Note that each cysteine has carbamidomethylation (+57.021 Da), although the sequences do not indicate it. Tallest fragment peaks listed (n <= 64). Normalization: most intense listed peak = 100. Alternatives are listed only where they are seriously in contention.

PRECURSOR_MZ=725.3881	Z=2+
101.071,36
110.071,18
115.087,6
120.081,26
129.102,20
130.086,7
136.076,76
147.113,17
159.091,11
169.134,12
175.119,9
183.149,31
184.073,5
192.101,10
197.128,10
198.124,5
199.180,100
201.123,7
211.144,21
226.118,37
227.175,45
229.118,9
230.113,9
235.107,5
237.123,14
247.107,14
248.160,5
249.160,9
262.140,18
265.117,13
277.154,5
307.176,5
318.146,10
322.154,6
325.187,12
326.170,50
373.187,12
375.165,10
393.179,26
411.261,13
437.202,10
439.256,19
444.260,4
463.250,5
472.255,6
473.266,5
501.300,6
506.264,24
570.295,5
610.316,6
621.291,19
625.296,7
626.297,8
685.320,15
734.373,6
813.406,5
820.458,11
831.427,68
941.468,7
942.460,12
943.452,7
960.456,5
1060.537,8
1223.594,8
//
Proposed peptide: LIYTQPLDIMDK [0.99]
PTMs: none | Chemical formula: C66H108N14O20S | Precursor mass error: +2.2 ppm | Explained intensity: 75% | Backbone bonds with an ion: 9 of 11 | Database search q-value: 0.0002 | Source protein: Large ribosomal subunit protein mL57 (mrpl15, Q7S1R6) | Location: 187-198 | Taxon: Neurospora crassa
Fragment annotation: y1+ at 147.11, y2+ at 262.14, y3+ at 393.18, y4+ at 506.26, y5+ at 621.29, y6+ at 734.37, y7+ at 831.43, y9+ at 1060.54, y10+ at 1223.59, b2+ at 227.18, y1-H2O+ at 129.10, y1-NH3+ at 130.09, y3-H2O+ at 375.17, y7-H2O+ at 813.41, y8-H2O+ at 941.47, y8-NH3+ at 942.46, a2+ at 199.18, int PL-CO at 183.15, int QP-CO at 198.12, int LD-CO at 201.12, int PL at 211.14, int QP at 226.12, int LD at 229.12, int TQ at 230.11, int YT-CO at 237.12, int YT-H2O at 247.11, int IY-CO at 249.16, int YT at 265.12, int IY at 277.15, int PLD at 326.17, int PLDI at 439.26, int PLDIM at 570.30, int PLDIMD at 685.32, immonium Q at 101.07, immonium Y at 136.08

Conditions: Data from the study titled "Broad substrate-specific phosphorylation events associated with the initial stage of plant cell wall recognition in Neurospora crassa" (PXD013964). The biological source of the sample is Neurospora crassa. Conditions of this sample: strain: FGSC 2489; genotype: wild type; medium: Vogel's salts, pre-grown on 2% sucrose; treatment: glucomannodextrins; dose: 2 mM; time: 2 minute. Protein cleavage by trypsin. Recorded on Q Exactive.